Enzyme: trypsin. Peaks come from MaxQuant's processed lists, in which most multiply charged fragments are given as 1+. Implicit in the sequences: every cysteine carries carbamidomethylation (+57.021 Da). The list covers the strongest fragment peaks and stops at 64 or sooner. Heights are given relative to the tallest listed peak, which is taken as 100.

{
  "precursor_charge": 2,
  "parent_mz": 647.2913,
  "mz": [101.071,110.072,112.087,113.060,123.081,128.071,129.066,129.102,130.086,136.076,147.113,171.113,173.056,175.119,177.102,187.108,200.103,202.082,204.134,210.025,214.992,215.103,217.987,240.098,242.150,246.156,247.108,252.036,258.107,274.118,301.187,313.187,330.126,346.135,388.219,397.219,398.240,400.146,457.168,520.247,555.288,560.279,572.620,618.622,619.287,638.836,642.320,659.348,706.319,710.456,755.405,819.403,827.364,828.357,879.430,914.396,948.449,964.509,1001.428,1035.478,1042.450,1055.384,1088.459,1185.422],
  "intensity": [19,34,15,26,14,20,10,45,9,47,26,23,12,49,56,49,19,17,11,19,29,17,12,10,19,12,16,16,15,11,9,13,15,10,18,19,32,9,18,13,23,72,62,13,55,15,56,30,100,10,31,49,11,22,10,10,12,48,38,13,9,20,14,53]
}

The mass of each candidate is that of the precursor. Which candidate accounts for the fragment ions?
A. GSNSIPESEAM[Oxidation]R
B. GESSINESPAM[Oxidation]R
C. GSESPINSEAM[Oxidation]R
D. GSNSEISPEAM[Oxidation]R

Candidate D, GSNSEISPEAM[Oxidation]R. Matching the b and y ions to the spectrum gives 4 for A, 2 for B, 1 for C and 7 for D.

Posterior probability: 99%
Peak identities: y_1 = 175.119 | y_5 = 619.287 | y_6 = 706.319 | y_7 = 819.403 | y_8 = 948.449 | y_9 = 1035.478 | b_4 = 346.135 | y_5-CH4SO = 555.288 | y_6-CH4SO = 642.320 | y_7-CH4SO = 755.405 | b_5-H2O = 457.168 | imm. R-NH3 = 112.087